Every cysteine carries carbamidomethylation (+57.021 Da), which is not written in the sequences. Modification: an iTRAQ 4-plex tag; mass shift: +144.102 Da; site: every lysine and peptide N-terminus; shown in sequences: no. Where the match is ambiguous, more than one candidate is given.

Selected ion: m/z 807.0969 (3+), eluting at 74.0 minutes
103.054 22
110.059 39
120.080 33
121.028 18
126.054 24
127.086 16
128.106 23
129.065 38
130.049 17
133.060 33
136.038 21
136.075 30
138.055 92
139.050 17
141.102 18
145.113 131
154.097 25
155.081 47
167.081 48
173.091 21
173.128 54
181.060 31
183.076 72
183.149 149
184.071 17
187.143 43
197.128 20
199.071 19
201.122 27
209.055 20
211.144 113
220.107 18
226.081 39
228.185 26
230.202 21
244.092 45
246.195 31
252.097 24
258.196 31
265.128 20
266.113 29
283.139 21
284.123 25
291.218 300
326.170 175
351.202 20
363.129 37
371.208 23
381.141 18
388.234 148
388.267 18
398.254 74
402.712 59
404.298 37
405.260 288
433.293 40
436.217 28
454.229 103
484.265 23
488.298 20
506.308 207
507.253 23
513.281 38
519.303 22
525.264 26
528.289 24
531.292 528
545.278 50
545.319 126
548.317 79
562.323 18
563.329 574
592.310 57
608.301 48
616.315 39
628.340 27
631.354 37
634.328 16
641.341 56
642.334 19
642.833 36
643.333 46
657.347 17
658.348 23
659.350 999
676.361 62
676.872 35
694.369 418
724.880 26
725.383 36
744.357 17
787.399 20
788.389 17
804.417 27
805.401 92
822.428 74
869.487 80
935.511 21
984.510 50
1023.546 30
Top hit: LGTDQPLDQATISLQMGTNK [almost certain, 99%]
Modifications: only the fixed ones
Chemical formula: C97[13C]6H175N27[15N]2O35S
Monoisotopic mass: 2418.2668 Da
Error: +0.9 ppm
Cleavages seen: 12 of 19
Assignments:
mz,ion
155.08,internal-AT-H2O
173.09,internal-AT
173.13,internal-IS-CO
183.15,internal-PL-CO
201.12,internal-IS
211.14,internal-PL
230.20,a1
244.09,internal-DQ
258.20,b1
291.22,y1
326.17,internal-PLD
388.23,y2-NH3
388.27,a3
398.25,b3-H2O
402.71,y6-H2O^2
405.26,y2
454.23,internal-DQPL
488.30,y3-H2O
506.31,y3
513.28,b4-H2O
531.29,b4
545.32,y4-H2O
563.33,y4
631.35,a5
641.34,b5-H2O
659.35,b5
676.36,y5-H2O
694.37,y5
804.42,y6-H2O
805.40,y6-NH3
822.43,y6
869.49,b7
935.51,y7
984.51,b8

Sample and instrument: Organism(s): Homo sapiens. Pooled tissue disrupted in liquid nitrogen, lysed in 0.5% SDS/100 mM TEAB, BCA assay; serum pooled and depleted with MARS-14 column; iTRAQ labelling; LC-MS/MS on LTQ Orbitrap. Experimental condition: material: brain vessel tissue; groups in itraq mix: control and three intracranial aneurysm subgroups (pooled). Proteolysis was carried out with trypsin. Mass spectrometer: LTQ Orbitrap. Fragmentation method: HCD.